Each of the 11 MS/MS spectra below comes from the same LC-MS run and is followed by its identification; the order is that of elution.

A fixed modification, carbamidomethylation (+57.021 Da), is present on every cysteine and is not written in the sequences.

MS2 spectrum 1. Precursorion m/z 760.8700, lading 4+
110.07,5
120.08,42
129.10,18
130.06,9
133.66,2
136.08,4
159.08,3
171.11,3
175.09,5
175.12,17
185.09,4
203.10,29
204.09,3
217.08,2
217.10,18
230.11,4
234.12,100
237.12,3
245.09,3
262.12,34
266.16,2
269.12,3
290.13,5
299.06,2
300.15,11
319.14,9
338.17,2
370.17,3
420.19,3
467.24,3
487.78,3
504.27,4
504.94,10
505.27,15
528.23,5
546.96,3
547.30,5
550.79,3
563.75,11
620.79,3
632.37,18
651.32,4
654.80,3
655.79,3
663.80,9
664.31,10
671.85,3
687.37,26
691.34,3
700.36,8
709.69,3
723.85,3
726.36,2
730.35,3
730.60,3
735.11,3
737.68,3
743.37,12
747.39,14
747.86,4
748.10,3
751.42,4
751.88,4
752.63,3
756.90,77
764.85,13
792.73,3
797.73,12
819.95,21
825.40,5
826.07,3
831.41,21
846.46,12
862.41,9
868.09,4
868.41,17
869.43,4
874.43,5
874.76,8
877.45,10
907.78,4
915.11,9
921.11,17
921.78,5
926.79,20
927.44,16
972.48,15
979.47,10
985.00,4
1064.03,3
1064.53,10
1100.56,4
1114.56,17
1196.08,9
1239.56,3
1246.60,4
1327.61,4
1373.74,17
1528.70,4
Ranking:
#1 NFGTQTYTCNVDHKPSNTKVDKTVER via the M+1 peak - 0.90
Chemical formula: C128H203N39O45S
Calculated monoisotopic mass: 3038.4516 Da
Assignments: 234.12 (a2) | 120.08 (F immonium) | 262.12 (b2) | 687.37 (y12(2+)) | 831.41 (y21(3+)) | 819.95 (y14(2+)) | 926.79 (y24(3+)) | 632.37 (y5) | 1114.56 (y19(2+)) | 175.12 (y1) | 1373.74 (y12) | 505.27 (y4 M+1) | 747.39 (y6) | 797.73 (y20(3+)) | 743.37 (y19(3+)) | 846.46 (y7) | 877.45 (y15(2+)) | 1064.53 (y18(2+) M+1) | 1196.08 (y20(2+)) | 319.14 (b3) | 110.07 (H immonium) | 547.30 (y14(3+) M+1) | 230.11 (internal TQ) | 1246.60 (y21(2+)) | 136.08 (Y immonium) | 751.42 (y13(2+)) | 907.78 (y23(3+)) | 185.09 (internal PS) | 504.27 (y4) | 420.19 (b4) | 709.69 (y18(3+)) | 159.08 (internal GT) | 1064.03 (y18(2+)) | 245.09 (b2-NH3) | 546.96 (y14(3+)) | 487.78 (y8(2+)) | 266.16 (internal HK)

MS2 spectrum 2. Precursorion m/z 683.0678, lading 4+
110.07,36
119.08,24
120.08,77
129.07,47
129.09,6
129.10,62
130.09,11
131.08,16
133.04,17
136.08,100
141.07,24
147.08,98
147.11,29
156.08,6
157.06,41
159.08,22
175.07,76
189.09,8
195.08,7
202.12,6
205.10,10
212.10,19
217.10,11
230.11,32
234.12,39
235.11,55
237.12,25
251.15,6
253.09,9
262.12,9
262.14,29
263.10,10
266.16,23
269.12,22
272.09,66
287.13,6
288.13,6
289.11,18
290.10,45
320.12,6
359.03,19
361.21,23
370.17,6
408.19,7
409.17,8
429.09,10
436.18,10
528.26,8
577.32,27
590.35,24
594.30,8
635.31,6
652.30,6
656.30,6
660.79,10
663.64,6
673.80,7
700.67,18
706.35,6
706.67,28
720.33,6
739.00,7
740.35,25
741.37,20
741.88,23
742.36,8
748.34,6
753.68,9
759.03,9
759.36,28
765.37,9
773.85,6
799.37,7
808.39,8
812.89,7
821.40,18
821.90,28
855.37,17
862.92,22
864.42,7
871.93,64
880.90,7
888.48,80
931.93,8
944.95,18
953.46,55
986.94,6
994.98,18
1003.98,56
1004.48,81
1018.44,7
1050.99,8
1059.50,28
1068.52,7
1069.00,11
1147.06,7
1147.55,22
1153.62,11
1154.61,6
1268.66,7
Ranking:
#1 SSN[+0.9840]FGTQTYTCNVDHKPSNTKVDK - 0.85
#2 SSNFGTQ[+0.9840]TYTCNVDHKPSNTKVDK - 0.10
Too few site-determining ions to place the modification firmly.
Chemical formula: C114H177N33O43S
Calculated monoisotopic mass: 2728.2399 Da
Mass error: +0.8 ppm
Assignments (best match): 136.08 (Y immonium) | 147.08 (a2) | 1004.48 (y17(2+) M+1) | 888.48 (y8) | 120.08 (F immonium) | 175.07 (b2) | 272.09 (b3-H2O) | 871.93 (y15(2+)) | 129.10 (y1-H2O) | 1003.98 (y17(2+)) | 953.46 (y16(2+)) | 235.11 (internal N[+0.9840]F-CO) | 290.10 (b3) | 157.06 (b2-H2O) | 110.07 (H immonium) | 230.11 (internal TQ) | 147.11 (y1) | 262.14 (y2) | 821.90 (y14(2+) M+1) | 1059.50 (y18-NH3(2+)) | 577.32 (y10(2+)) | 590.35 (y5) | 141.07 (internal GT-H2O) | 361.21 (y3) | 266.16 (internal HK) | 862.92 (y15-H2O(2+)) | 159.08 (internal GT) | 269.12 (internal GTQ-H2O) | 212.10 (internal TQ-H2O) | 944.95 (y16-NH3(2+)) | 821.40 (y14(2+)) | 994.98 (y17-H2O(2+)) | 133.04 (C(cam) immonium) | 131.08 (internal GT-CO) | 1153.62 (y10) | 130.09 (y1-NH3) | 205.10 (internal FG) | 263.10 (internal N[+0.9840]F) | 253.09 (internal DH) | 812.89 (y14-NH3(2+)) | 1147.06 (y20(2+)) | 1268.66 (y11) | 202.12 (internal TQ-CO) | 287.13 (internal GTQ) | 320.12 (internal N[+0.9840]FG)

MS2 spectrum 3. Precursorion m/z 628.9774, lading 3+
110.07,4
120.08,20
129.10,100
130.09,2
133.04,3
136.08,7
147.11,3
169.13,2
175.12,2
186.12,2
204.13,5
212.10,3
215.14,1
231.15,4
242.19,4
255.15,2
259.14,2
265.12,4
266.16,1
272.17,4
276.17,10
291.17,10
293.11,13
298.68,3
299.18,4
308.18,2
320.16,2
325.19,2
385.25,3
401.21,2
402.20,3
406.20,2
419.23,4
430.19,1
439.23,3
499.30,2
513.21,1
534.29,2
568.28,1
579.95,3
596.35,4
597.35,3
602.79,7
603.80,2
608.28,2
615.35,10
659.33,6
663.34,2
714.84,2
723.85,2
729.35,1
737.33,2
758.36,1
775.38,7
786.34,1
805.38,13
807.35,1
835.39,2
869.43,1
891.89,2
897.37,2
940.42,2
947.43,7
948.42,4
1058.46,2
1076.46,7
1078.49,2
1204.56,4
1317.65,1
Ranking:
#1 FKYEIKEGDCPVQSGK - 0.99
Chemical formula: C83H129N21O27S
Calculated monoisotopic mass: 1883.9087 Da
Mass error: +0.9 ppm
Assignments: 129.10 (y1-H2O) | 120.08 (F immonium) | 293.11 (internal YE) | 805.38 (y14(2+)) | 291.17 (y3) | 615.35 (y6) | 276.17 (b2) | 947.43 (y9) | 136.08 (Y immonium) | 1076.46 (y10) | 775.38 (y7) | 602.79 (y11(2+)) | 659.33 (y12(2+)) | 204.13 (y2) | 265.12 (internal YE-CO) | 419.23 (y4) | 242.19 (internal IK) | 1204.56 (y11) | 579.95 (y15(3+)) | 402.20 (y4-NH3) | 133.04 (C(cam) immonium) | 439.23 (b3) | 147.11 (y1) | 401.21 (y4-H2O) | 714.84 (y13-H2O(2+)) | 723.85 (y13(2+)) | 308.18 (y6(2+)) | 130.09 (y1-NH3) | 406.20 (internal YEI) | 259.14 (b2-NH3) | 1058.46 (y10-H2O) | 534.29 (internal KYEI) | 325.19 (internal PVQ) | 186.12 (y2-H2O) | 430.19 (internal KEGD) | 1317.65 (y12) | 568.28 (b4) | 869.43 (y15(2+)) | 758.36 (y7-NH3)

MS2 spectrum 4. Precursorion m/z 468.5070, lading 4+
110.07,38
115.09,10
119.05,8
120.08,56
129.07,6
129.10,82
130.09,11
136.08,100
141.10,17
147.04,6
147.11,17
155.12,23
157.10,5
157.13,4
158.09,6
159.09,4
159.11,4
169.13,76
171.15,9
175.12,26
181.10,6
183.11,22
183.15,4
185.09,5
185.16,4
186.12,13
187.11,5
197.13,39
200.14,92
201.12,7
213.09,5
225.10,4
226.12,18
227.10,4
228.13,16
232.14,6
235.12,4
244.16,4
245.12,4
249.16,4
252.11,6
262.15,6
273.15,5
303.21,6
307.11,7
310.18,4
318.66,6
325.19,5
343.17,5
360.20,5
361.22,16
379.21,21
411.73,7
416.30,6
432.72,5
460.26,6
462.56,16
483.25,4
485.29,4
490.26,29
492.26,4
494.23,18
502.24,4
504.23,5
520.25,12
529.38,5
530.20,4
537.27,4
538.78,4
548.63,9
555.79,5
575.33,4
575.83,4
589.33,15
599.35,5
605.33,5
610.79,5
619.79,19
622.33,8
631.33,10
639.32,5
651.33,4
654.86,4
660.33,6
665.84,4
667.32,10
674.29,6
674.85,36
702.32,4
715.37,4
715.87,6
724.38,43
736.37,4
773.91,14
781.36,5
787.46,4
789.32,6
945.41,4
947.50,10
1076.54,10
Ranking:
#1 NIPVVSGKECEEIIRK - 0.99
Chemical formula: C80H139N23O26S
Calculated monoisotopic mass: 1869.9982 Da
Mass error: +0.4 ppm
Assignments: 200.14 (a2) | 129.10 (y1-H2O) | 724.38 (y12(2+)) | 674.85 (y11(2+)) | 147.11 (y1) | 228.13 (b2) | 773.91 (y13(2+)) | 130.09 (y1-NH3) | 631.33 (y10(2+)) | 1076.54 (y8) | 947.50 (y7) | 548.63 (y14(3+)) | 622.33 (y10-H2O(2+)) | 411.73 (y14(4+)) | 416.30 (y3) | 303.21 (y2) | 715.87 (y12-NH3(2+)) | 325.19 (b3) | 529.38 (y4) | 273.15 (internal SGK) | 715.37 (y12-H2O(2+)) | 665.84 (y11-H2O(2+)) | 787.46 (y6) | 483.25 (y12(3+)) | 538.78 (y8(2+))

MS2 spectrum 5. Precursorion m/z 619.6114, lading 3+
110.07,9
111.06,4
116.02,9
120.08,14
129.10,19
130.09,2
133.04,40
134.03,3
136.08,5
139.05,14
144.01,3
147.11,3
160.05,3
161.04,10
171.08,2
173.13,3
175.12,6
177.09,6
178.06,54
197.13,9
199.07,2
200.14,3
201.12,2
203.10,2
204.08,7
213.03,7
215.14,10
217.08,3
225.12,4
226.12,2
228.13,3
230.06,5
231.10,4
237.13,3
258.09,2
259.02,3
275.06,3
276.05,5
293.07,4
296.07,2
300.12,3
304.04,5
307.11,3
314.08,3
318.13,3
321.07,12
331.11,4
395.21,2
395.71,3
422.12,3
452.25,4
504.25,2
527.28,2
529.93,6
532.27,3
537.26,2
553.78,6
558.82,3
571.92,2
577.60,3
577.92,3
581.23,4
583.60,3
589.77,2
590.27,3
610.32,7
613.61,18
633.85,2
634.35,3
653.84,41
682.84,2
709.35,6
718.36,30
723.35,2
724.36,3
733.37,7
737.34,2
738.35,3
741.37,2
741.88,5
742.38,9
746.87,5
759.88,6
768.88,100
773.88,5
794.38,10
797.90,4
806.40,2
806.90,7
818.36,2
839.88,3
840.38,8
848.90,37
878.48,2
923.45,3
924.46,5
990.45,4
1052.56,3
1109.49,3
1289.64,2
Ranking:
#1 CCTESLVNRRPCFSA - 0.99
Chemical formula: C74H121N25O25S3
Calculated monoisotopic mass: 1855.8128 Da
Mass error: -0.2 ppm
Assignments: 768.88 (y13(2+)) | 653.84 (y11(2+)) | 133.04 (a1) | 848.90 (y14(2+)) | 718.36 (y12(2+)) | 613.61 (parent-H2O(3+)) | 120.08 (F immonium) | 321.07 (b2) | 840.38 (y14-NH3(2+)) | 610.32 (y10(2+)) | 759.88 (y13-H2O(2+)) | 709.35 (y12-H2O(2+)) | 553.78 (y9(2+)) | 177.09 (y2) | 293.07 (a2) | 231.10 (internal TE) | 990.45 (y8-NH3) | 581.23 (y5) | 318.13 (internal TES) | 422.12 (b3) | 217.08 (internal ES) | 300.12 (internal TES-H2O) | 173.13 (internal SL-CO) | 199.07 (internal ES-H2O) | 258.09 (internal PC) | 201.12 (internal SL) | 737.34 (y6) | 203.10 (internal TE-CO) | 1289.64 (y11-NH3) | 504.25 (y8(2+))

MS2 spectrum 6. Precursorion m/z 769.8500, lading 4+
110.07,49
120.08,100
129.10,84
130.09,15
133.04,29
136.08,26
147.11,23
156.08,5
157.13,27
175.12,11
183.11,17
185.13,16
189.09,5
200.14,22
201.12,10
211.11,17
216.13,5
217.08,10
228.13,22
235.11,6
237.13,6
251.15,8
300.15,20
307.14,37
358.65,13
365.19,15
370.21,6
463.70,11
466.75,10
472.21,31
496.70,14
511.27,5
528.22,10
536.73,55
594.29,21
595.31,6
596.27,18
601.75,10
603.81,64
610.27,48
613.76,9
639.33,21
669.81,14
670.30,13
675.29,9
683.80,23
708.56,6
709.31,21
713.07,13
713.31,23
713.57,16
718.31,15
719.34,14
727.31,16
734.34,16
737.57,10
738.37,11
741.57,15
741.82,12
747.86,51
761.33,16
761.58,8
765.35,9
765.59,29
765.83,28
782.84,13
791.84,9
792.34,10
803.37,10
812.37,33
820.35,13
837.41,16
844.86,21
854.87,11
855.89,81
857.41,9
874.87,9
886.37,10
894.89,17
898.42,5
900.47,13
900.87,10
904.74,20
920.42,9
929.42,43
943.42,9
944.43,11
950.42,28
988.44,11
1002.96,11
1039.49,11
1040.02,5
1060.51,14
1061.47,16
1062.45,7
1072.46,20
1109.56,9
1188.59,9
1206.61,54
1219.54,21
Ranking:
#1 INHCRFDEFFSEGCAPGSKKDSSLCK - 0.99
Chemical formula: C130H198N38O43S3
Calculated monoisotopic mass: 3075.3637 Da
Mass error: +2.3 ppm
Assignments: 120.08 (F immonium) | 129.10 (y1-H2O) | 855.89 (y16(2+)) | 603.81 (y11(2+)) | 536.73 (b8(2+)) | 1206.61 (y11) | 747.86 (y14(2+)) | 110.07 (H immonium) | 610.27 (b9(2+)) | 929.42 (y17(2+)) | 307.14 (y2) | 812.37 (y15(2+)) | 472.21 (b7(2+)) | 133.04 (C(cam) immonium) | 765.59 (parent-NH3(4+)) | 950.42 (y24(3+)) | 147.11 (y1) | 683.80 (b10(2+)) | 200.14 (a2) | 228.13 (b2) | 639.33 (y12(2+)) | 709.31 (y6) | 1219.54 (b9) | 594.29 (y5) | 1072.46 (b8) | 904.74 (y23(3+)) | 211.11 (b2-NH3) | 183.11 (internal SL-H2O) | 727.31 (b11(2+)) | 837.41 (y7) | 741.57 (y25(4+)) | 130.09 (y1-NH3) | 718.31 (b11-H2O(2+)) | 365.19 (b3) | 719.34 (y13(2+)) | 713.07 (y24(4+)) | 782.84 (b12-H2O(2+)) | 820.35 (b13(2+)) | 741.82 (y25(4+) M+1) | 988.44 (y25(3+)) | 1002.96 (y18(2+)) | 944.43 (b7 M+1) | 463.70 (b7-NH3(2+)) | 528.22 (b12(3+)) | 601.75 (b9-NH3(2+)) | 803.37 (y15-H2O(2+)) | 217.08 (internal SE) | 792.34 (b12(2+) M+1) | 201.12 (internal SL) | 675.29 (b10-NH3(2+)) | 943.42 (b7) | 765.35 (parent-H2O(4+)) | 1188.59 (y11-H2O) | 920.42 (y17-H2O(2+)) | 791.84 (b12(2+)) | 1109.56 (y10) | 370.21 (internal PGSK) | 235.11 (internal FS) | 189.09 (internal SE-CO) | 216.13 (internal SK)

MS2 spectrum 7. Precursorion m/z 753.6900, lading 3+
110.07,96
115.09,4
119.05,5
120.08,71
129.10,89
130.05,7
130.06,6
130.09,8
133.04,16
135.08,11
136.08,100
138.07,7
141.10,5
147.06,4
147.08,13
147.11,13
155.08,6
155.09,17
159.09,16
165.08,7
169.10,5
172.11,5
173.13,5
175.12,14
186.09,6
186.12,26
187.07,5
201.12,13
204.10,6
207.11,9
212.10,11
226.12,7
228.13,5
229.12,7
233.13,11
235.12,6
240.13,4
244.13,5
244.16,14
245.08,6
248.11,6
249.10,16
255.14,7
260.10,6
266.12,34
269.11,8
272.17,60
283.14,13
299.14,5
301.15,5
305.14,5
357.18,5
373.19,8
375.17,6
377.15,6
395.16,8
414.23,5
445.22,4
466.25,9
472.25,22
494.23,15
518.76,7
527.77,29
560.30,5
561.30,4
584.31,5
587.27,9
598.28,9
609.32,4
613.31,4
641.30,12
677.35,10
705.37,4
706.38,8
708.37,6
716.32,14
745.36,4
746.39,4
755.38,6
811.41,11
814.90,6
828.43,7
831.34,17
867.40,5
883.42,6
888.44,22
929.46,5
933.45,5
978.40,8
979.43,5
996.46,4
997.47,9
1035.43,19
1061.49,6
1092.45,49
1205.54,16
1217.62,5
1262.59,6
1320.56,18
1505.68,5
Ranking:
#1 HQEVFLGKDLGGFDEDAEPR - 0.90
Chemical formula: C99H147N27O34
Calculated monoisotopic mass: 2258.0604 Da
Mass error: -5.4 ppm
Assignments: 110.07 (H immonium) | 120.08 (F immonium) | 272.17 (y2) | 1092.45 (y10) | 266.12 (b2) | 527.77 (b9(2+)) | 186.12 (internal GK) | 472.25 (y4) | 1035.43 (y9) | 1320.56 (y12) | 831.34 (y7) | 249.10 (b2-NH3) | 1205.54 (y11) | 494.23 (b4) | 175.12 (y1) | 716.32 (y6) | 201.12 (internal EV-CO) | 641.30 (b5) | 811.41 (b7) | 587.27 (y5) | 997.47 (y18(2+)) | 978.40 (y8) | 395.16 (b3) | 518.76 (b9-H2O(2+)) | 255.14 (y2-NH3) | 229.12 (internal EV) | 1061.49 (y19(2+)) | 377.15 (b3-H2O) | 245.08 (internal DE) | 248.11 (b2-H2O) | 883.42 (y16(2+)) | 584.31 (b10(2+)) | 1505.68 (y14) | 187.07 (internal DA) | 357.18 (internal QEV) | 301.15 (internal GKD) | 244.13 (internal KD) | 228.13 (internal LGG) | 613.31 (a5)

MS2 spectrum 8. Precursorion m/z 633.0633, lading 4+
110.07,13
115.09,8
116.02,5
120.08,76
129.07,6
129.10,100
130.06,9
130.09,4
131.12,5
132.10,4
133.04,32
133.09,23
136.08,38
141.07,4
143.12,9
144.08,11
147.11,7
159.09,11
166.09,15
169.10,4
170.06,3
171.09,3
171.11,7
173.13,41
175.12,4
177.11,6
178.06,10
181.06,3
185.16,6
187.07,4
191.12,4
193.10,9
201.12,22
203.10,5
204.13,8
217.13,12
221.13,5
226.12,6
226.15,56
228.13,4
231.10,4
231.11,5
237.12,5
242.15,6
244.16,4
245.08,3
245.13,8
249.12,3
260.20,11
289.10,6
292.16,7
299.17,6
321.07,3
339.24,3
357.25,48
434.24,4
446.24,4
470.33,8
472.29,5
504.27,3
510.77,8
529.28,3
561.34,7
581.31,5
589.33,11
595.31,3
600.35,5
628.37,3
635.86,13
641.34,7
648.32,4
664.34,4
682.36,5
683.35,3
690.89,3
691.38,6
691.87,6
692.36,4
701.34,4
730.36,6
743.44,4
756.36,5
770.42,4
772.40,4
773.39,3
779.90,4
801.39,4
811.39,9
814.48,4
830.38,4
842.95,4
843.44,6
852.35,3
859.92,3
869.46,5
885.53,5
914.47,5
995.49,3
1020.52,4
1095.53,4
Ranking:
#1 YKAAFTECCQAADKAACLLPKL - 0.99
Chemical formula: C110H177N29O33S3
Calculated monoisotopic mass: 2528.2226 Da
Mass error: +0.6 ppm
Assignments: 120.08 (F immonium) | 357.25 (y3) | 136.08 (Y immonium) | 133.04 (C(cam) immonium) | 635.86 (y12(2+)) | 260.20 (y2) | 811.39 (b7) | 470.33 (y4) | 292.16 (b2) | 691.38 (y13-NH3(2+)) | 581.31 (b5) | 885.53 (y8) | 600.35 (y11(2+)) | 682.36 (b6) | 664.34 (b6-H2O) | 132.10 (y1) | 779.90 (y14(2+)) | 814.48 (y7) | 434.24 (b4) | 743.44 (y6) | 690.89 (y13-H2O(2+)) | 339.24 (y3-H2O) | 859.92 (y15(2+))

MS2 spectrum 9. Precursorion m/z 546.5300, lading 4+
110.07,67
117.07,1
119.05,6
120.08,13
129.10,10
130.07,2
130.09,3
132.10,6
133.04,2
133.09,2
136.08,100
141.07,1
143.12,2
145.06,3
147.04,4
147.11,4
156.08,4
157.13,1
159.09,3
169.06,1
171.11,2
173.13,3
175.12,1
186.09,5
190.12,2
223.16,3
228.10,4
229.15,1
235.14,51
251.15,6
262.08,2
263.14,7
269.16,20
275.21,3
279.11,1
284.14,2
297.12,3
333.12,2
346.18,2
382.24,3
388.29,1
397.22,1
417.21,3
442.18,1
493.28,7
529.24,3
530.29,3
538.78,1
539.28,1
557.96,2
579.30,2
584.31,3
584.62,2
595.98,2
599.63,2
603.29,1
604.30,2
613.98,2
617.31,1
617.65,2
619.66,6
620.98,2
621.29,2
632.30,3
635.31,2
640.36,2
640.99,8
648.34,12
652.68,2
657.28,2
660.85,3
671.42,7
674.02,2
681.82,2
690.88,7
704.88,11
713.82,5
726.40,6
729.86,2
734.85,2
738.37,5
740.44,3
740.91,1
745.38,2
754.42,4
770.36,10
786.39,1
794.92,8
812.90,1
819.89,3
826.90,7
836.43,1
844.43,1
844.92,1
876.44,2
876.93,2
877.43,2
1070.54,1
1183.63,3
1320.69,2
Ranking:
#1 YVANM[+15.9949]HGDETVGRELLLHL - 0.99
Chemical formula: C95H151N27O30S
Calculated monoisotopic mass: 2182.0841 Da
Mass error: +3.1 ppm
Assignments: 136.08 (Y immonium) | 110.07 (H immonium) | 235.14 (a2) | 269.16 (y2) | 640.99 (y17(3+)) | 794.92 (y14(2+)) | 263.14 (b2) | 132.10 (y1) | 251.15 (y2-H2O) | 726.40 (y13(2+)) | 186.09 (internal AN) | 530.29 (y14(3+)) | 382.24 (y3) | 143.12 (internal VA-CO) | 579.30 (y15(3+)) | 171.11 (internal VA) | 674.02 (y18(3+)) | 333.12 (internal ANM[+15.9949]) | 262.08 (internal NM[+15.9949]) | 617.65 (y16(3+) M+1) | 640.36 (y11(2+)) | 617.31 (y16(3+))

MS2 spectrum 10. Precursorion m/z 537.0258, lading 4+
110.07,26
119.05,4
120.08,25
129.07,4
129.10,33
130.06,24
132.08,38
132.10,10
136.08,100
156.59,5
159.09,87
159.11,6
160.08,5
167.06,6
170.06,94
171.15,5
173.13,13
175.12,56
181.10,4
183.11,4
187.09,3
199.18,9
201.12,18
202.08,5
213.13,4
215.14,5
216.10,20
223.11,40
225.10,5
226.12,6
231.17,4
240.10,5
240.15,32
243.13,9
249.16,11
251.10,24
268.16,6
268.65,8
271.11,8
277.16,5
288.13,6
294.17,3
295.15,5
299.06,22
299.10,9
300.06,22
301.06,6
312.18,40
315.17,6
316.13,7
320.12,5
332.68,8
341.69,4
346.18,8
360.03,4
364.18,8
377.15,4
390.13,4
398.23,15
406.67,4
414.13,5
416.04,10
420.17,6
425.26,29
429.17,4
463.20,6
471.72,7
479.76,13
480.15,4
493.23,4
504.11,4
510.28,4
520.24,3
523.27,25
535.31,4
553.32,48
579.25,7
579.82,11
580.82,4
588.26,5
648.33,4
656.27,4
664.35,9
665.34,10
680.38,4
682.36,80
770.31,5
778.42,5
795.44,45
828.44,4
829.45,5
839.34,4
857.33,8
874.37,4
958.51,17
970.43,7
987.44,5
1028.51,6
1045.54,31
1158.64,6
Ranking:
#1 WEDNKNSLISYLEQIHR - 0.99
Chemical formula: C95H145N27O30
Calculated monoisotopic mass: 2144.0651 Da
Mass error: +4.2 ppm
Assignments: 136.08 (Y immonium) | 159.09 (W immonium) | 682.36 (y5) | 175.12 (y1) | 553.32 (y4) | 795.44 (y6) | 312.18 (y2) | 223.11 (internal SY-CO) | 1045.54 (y8) | 425.26 (y3) | 110.07 (H immonium) | 523.27 (y8(2+)) | 251.10 (internal SY) | 201.12 (internal SL) | 958.51 (y7) | 398.23 (y6(2+)) | 479.76 (y7(2+)) | 173.13 (internal SL-CO) | 579.82 (y9(2+)) | 243.13 (internal LE) | 664.35 (y5-H2O) | 332.68 (y5-H2O(2+)) | 346.18 (internal ISY-H2O) | 268.65 (y4-NH3(2+)) | 364.18 (internal ISY) | 857.33 (b7-NH3) | 316.13 (b2) | 970.43 (b8-NH3) | 288.13 (a2) | 315.17 (internal NSL) | 1028.51 (y8-NH3) | 215.14 (internal LE-CO) | 987.44 (b8) | 770.31 (b6-NH3) | 778.42 (y6-NH3) | 202.08 (internal NS) | 295.15 (y2-NH3) | 156.59 (y2(2+)) | 183.11 (internal SL-H2O) | 535.31 (y4-H2O) | 493.23 (internal SYLE) | 874.37 (b7) | 341.69 (y5(2+)) | 429.17 (b7-NH3(2+)) | 213.13 (y3(2+)) | 656.27 (b5-NH3) | 294.17 (y2-H2O)

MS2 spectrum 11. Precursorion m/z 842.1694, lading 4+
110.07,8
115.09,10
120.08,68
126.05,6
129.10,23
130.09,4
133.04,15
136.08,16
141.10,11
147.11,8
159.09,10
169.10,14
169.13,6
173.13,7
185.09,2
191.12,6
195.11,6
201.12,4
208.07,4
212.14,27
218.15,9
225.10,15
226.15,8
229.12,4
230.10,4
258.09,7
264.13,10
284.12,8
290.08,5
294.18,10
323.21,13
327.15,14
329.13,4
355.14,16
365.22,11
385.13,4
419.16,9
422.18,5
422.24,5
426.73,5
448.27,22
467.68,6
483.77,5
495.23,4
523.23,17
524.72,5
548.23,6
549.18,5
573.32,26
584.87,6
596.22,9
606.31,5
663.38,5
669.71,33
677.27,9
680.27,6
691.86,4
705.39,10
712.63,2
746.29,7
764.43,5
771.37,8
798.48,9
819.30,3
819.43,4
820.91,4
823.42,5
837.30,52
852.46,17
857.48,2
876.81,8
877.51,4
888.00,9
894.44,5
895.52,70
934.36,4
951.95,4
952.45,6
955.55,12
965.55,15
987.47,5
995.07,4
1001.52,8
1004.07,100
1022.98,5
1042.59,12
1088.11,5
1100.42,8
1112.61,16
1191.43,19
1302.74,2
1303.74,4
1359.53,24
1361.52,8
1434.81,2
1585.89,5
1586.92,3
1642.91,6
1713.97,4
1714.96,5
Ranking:
#1 KCCVECPPCPAPPVAGPSVFLFPPKPKDTL - 0.99
Chemical formula: C152H237N37O41S4
Calculated monoisotopic mass: 3364.6481 Da
Mass error: +0.1 ppm
Assignments: 1004.07 (y19(2+)) | 895.52 (y8) | 120.08 (F immonium) | 837.30 (b6) | 669.71 (y19(3+)) | 573.32 (y5) | 1359.53 (b11) | 448.27 (y8(2+)) | 1191.43 (b9) | 523.23 (internal PPCPA) | 355.14 (internal CPP) | 133.04 (C(cam) immonium) | 169.10 (internal PA) | 323.21 (internal PPK) | 955.55 (y18(2+)) | 1042.59 (y9) | 365.22 (internal APPV) | 141.10 (internal PA-CO) | 294.18 (internal PPV) | 596.22 (b9(2+)) | 798.48 (y7) | 677.27 (b5) | 419.16 (b6(2+)) | 226.15 (internal PK) | 258.09 (internal CP) | 680.27 (b11(2+)) | 548.23 (b4) | 1642.91 (y15) | 467.68 (b7(2+)) | 195.11 (internal PP) | 1088.11 (y21(2+)) | 422.24 (internal PPVAG) | 1585.89 (y14) | 290.08 (internal EC) | 663.38 (internal PPKPKD) | 934.36 (b7) | 201.12 (internal VE-CO) | 877.51 (y8-H2O) | 995.07 (y19-H2O(2+)) | 230.10 (internal CP-CO) | 1713.97 (y16) | 329.13 (internal CPA) | 229.12 (internal VE) | 819.30 (b6-H2O) | 185.09 (internal PS) | 1302.74 (y11) | 857.48 (y16(2+))

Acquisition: Sample source (organism): Homo sapiens. Sample conditions: material: urine; clinical group: healthy; extract: protein fraction (ultrafiltration retentate, digested); fraction: fraction 7-9; method: LC-MS/MS, Q Exactive. Fragmentation mode: HCD.